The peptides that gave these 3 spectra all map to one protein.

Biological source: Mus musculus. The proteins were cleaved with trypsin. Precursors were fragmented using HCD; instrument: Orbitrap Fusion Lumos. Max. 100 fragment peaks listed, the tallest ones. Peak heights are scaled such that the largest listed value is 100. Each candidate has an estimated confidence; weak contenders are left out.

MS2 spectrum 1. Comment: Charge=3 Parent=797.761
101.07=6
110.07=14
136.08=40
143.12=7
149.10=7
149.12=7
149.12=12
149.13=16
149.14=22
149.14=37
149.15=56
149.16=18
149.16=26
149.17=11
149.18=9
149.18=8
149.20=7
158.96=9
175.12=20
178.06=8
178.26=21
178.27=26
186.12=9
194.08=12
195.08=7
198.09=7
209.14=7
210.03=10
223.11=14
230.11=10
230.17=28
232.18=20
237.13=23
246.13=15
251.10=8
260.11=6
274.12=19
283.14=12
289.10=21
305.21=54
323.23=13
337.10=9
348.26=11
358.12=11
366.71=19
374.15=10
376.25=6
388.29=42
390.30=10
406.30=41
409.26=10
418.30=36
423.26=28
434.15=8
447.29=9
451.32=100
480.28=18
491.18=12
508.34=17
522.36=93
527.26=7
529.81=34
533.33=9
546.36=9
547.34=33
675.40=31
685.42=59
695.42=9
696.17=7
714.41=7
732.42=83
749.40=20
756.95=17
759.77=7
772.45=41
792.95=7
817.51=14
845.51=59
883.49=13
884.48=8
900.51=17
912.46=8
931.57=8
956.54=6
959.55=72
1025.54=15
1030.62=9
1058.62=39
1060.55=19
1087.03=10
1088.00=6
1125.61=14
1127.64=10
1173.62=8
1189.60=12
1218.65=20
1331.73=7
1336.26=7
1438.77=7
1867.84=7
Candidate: (tmtpro)-IEQGINVC(cam)LC(cam)QSYAK(tmtpro) (confidence 99%)
Identified fragments:
451.32,y1 +K(tmtpro)
522.36,y2 +A
685.42,y3 +Y
772.45,y4 +S
900.51,y5 +Q
1060.55,y6 +C(cam)
1173.62,y7 +L
418.30,b1 +(tmtpro)-I
547.34,b2 +E
675.40,b3 +Q
732.42,b4 +G
845.51,b5 +I
959.55,b6 +N
1058.62,b7 +V
1218.65,b8 +C(cam)
1331.73,b9 +L
883.49,y5-17
714.41,b4-18
390.30,a1
817.51,a5
1030.62,a7
223.11,SY-28 internal
246.13,C(cam)L-28 internal
251.10,SY internal
260.11,VC(cam) internal
274.12,C(cam)L internal
289.10,C(cam)Q internal
374.15,NVC(cam) internal
434.15,C(cam)LC(cam) internal
101.07,immonium Q
136.08,immonium Y
305.21,cleaved tag

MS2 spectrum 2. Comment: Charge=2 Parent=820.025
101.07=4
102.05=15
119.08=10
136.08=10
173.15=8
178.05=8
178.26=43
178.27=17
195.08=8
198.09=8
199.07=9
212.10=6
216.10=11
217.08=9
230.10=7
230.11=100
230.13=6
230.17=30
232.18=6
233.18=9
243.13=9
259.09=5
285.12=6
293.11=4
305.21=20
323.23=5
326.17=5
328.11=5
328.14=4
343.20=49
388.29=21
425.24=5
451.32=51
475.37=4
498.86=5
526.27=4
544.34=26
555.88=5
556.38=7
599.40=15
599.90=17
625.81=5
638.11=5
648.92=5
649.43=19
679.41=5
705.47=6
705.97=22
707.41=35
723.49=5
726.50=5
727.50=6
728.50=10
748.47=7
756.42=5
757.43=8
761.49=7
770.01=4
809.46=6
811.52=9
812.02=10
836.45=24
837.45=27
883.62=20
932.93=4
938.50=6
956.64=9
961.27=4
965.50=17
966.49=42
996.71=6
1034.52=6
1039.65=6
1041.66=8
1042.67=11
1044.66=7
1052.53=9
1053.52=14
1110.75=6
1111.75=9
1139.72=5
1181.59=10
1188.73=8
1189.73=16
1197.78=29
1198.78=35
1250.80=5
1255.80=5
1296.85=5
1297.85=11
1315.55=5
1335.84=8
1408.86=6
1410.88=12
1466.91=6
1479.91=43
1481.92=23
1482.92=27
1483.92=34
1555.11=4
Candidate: TQLVSNLK(tmtpro)K(tmtpro) (confidence 99%)
Identified fragments:
451.32,y1 +K(tmtpro)
883.62,y2 +K(tmtpro)
996.71,y3 +L
1110.75,y4 +N
555.88,y4^2+
1197.78,y5 +S
599.40,y5^2+
1296.85,y6 +V
648.92,y6^2+
705.47,y7^2+ +L
230.11,b2 +TQ
343.20,b3 +L
756.42,b7
1188.73,b8 +K(tmtpro)
212.10,b2-18
326.17,b3-17
425.24,b4-17
101.07,immonium Q
305.21,cleaved tag
599.90,y5^2+ 13C
1198.78,y5 13C

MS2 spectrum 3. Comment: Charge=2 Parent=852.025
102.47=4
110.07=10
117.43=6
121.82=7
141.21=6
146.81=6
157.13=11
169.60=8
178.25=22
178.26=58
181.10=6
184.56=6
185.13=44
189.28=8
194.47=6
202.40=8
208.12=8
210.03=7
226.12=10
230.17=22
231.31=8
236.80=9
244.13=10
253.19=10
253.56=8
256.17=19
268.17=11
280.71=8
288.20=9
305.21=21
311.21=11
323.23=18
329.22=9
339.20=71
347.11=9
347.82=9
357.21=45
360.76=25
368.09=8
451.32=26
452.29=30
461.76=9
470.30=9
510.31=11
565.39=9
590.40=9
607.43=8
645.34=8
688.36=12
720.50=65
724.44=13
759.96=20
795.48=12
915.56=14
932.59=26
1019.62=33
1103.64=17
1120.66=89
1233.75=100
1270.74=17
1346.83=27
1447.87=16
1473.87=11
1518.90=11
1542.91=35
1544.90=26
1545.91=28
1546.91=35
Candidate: IAATILTSPDLRK(tmtpro) (confidence 99%)
Identified fragments:
451.32,y1 +K(tmtpro)
607.43,y2 +R
720.50,y3 +L
932.59,y5 +PD
1019.62,y6 +S
510.31,y6^2+
1120.66,y7 +T
1233.75,y8 +L
1346.83,y9 +I
1447.87,y10 +T
724.44,y10^2+
759.96,y11^2+ +A
795.48,y12^2+ +A
185.13,b2 +IA
256.17,b3 +A
357.21,b4 +T
470.30,b5 +I
590.40,y2-17
915.56,y5-17
1103.64,y7-17
339.20,b4-18
452.29,b5-18
157.13,a2
329.22,a4
226.12,AAT-18 internal
244.13,AAT internal
305.21,cleaved tag

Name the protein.
Aspartate aminotransferase, mitochondrial (Got2, P05202).

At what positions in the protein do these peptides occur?
IEQGINVCLCQSYAK (265-279), IAATILTSPDLRK (326-338), TQLVSNLKK (356-364).

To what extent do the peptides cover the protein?
Out of 430 residues, 37; that is 9%.